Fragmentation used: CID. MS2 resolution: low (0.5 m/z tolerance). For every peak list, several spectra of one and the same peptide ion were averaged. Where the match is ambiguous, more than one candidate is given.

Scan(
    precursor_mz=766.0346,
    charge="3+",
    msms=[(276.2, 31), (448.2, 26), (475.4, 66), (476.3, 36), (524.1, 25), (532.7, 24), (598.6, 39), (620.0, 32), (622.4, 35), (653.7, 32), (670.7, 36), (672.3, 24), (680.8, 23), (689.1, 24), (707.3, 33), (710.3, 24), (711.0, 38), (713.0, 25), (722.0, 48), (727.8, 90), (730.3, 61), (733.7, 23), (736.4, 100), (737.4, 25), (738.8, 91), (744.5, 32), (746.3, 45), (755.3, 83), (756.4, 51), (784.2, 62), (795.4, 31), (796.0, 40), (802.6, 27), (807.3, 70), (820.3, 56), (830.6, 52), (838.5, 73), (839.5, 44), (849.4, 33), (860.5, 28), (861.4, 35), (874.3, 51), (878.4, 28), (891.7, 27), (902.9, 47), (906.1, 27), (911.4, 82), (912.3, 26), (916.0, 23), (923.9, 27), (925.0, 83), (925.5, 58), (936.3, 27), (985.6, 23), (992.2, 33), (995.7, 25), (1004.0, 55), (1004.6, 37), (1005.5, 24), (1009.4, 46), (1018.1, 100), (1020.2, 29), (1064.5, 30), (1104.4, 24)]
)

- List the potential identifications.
  NFWTASLGNLQQEANFWNR
Probability correct: 99%

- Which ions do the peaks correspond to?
  448.2  b3
475.4  y3
532.7  y8²⁺
622.4  y4
653.7  y10²⁺
680.8  b12²⁺
707.3  b6
710.3  y11²⁺
736.4  y5
737.4  y5 iso1
738.8  y12²⁺
795.4  y13²⁺
807.3  y6
820.3  b7
860.5  b8-NH3
874.3  y15²⁺
911.4  b16²⁺
916.0  y16-H2O²⁺
925.0  y16²⁺
936.3  y7
995.7  b17-H2O²⁺
1004.6  b17²⁺
1018.1  y17²⁺
1064.5  y8
1104.4  b10

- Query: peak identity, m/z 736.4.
  m/z 736.4 is labelled y5, which refers to the last 5 residues (NFWNR), charge 1+.

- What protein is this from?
  Nucleoporin nup184 (nup184, Q9P7M8), residues 1026 to 1044.

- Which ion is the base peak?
  mz=736.4; ion=y5; description=the last 5 residues (NFWNR), charge 1+

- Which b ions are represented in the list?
  b3, b6, b7, b10, b12, b16 and b17.